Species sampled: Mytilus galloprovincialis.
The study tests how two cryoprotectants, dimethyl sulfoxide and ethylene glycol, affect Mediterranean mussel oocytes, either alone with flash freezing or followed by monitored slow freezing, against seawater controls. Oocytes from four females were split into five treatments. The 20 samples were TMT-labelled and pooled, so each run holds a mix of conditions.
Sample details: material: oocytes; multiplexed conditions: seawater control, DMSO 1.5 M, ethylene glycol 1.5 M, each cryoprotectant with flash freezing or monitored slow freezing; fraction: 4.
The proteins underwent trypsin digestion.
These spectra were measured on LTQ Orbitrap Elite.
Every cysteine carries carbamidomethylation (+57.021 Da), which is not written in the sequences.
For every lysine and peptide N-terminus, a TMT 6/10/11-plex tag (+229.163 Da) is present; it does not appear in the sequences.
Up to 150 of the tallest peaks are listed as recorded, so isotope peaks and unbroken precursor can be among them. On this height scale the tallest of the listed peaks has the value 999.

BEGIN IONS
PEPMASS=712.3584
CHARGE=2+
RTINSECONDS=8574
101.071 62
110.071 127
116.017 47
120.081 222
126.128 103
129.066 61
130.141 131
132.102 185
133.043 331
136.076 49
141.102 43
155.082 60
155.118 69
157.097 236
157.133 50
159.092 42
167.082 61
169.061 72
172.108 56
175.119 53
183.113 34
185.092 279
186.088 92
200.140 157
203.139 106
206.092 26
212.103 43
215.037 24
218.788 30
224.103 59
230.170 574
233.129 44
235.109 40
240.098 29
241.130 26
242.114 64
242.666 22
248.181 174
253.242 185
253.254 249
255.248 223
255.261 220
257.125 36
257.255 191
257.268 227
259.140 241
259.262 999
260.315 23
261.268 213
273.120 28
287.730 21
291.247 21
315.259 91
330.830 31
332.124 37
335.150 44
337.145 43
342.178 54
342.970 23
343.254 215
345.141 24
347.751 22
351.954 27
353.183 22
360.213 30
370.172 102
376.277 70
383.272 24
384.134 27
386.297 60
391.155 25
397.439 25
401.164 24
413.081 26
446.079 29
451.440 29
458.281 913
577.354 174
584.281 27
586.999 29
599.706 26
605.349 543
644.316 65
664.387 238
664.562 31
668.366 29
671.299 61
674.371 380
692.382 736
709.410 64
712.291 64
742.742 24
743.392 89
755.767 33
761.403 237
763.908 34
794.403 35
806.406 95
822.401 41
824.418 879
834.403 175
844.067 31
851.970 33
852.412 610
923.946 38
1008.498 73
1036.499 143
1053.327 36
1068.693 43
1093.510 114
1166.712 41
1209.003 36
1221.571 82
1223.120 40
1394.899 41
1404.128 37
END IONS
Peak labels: 132.10 is y1 +I, 203.14 is y2 +A, 343.25 is b1 +I, 458.28 is b2 +D, 605.35 is b3 +F, 692.38 is b4 +S, 852.41 is b5 +C, 1036.50 is b7 +PS, 1093.51 is b8 +G, 1221.57 is b9 +Q, 674.37 is b4-H2O, 834.40 is b5-H2O, 315.26 is a1, 577.35 is a3, 664.39 is a4, 824.42 is a5, 1008.50 is a7, 224.10 is int. PSG-H2O, 242.11 is int. PSG, 257.13 is int. GQA, 273.12 is int. SGQ, 370.17 is int. PSGQ, 101.07 is immonium Q, 120.08 is immonium F, 133.04 is immonium C(cam), 230.17 is intact tag, 126.13 is tag reporter, 130.14 is tag reporter
Hits:
- IDFSCPSGQAI [0.99]
Monoisotopic mass: 1422.7016 Da | Matched intensity: 52% | Cleavages seen: 9 of 10 | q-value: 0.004 | Protein match: Dermatopontin (MGAL_10B003483, A0A8B6EBN9) | Species: Mytilus galloprovincialis | Observed mass: 1422.702 Da | Cleavage: one end was not made by the enzyme | Order not shown by the fragments: P6-S7